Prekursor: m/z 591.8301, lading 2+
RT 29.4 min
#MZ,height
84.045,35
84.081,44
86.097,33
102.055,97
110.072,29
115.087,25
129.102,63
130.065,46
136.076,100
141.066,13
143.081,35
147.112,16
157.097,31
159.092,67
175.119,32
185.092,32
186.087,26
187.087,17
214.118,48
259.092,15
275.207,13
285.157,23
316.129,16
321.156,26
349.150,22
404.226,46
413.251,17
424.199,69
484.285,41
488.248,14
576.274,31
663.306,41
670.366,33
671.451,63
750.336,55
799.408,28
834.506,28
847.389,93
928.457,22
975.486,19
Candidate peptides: {"GGAYYPVTVKK": "almost certain"}
Mods: none; Theoretical neutral mass: 1181.6445 Da; Source protein: Methylcrotonoyl-CoA carboxylase beta chain, mitochondrial (MCCC2, Q9HCC0); Species: Homo sapiens
Peak labels: 136.076 = immonium Y; 129.102 = y1-H2O; 84.081 = immonium K-NH3; 834.506 = y7; 321.156 = a4; 186.087 = b3; 349.150 = b4; 147.112 = y1; 275.207 = y2

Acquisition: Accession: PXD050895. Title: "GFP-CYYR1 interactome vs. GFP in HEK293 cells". The sample analysed here came from Homo sapiens. Peptides were produced with trypsin as the protease. Instrument and fragmentation method: Q Exactive HF-X, HCD.